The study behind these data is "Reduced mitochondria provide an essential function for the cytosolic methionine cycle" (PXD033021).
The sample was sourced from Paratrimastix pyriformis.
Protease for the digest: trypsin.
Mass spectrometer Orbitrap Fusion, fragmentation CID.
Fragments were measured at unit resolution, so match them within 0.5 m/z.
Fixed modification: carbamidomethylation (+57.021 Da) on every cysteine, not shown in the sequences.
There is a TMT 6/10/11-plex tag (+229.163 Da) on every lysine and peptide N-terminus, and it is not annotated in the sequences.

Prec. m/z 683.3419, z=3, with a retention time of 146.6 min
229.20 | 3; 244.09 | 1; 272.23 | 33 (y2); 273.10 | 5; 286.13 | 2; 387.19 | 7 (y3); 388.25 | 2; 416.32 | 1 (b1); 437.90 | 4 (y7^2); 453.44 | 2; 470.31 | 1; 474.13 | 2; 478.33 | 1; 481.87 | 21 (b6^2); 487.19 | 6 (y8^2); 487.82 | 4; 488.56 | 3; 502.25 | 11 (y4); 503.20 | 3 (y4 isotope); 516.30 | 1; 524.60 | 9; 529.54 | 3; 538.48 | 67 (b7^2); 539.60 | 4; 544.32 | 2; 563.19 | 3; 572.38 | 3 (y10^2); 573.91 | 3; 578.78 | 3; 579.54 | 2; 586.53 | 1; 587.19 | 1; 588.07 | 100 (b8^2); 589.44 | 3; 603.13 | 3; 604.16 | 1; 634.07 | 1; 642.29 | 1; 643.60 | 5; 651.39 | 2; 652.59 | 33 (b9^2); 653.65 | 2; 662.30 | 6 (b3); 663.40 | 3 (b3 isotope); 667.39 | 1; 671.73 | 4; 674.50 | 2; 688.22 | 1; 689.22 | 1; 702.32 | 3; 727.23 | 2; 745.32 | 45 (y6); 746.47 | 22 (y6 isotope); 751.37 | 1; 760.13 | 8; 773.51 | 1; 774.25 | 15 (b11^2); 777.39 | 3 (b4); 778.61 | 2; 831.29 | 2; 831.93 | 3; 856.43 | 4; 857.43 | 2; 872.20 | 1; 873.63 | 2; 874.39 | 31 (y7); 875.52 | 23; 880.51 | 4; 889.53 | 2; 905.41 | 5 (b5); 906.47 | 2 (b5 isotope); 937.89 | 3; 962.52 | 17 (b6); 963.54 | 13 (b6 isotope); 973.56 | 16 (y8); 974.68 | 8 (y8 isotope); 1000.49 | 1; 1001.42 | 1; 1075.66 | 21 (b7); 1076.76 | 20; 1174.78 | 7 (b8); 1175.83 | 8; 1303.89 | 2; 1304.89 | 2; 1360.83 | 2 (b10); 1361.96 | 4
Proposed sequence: WFVDQGLVEGWDDPR
Confidence: 0.99
Chemical formula: C92[13C]4H135N22[15N]O27; Calculated mass: 2047.0002 Da; Error: +1.8 ppm; Share of listed intensity explained: 73%; Bond coverage: 12 of 14; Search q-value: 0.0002; Observed mass: 2047.004 Da; Order not fixed by the main ion series: F2-V3, P14-R15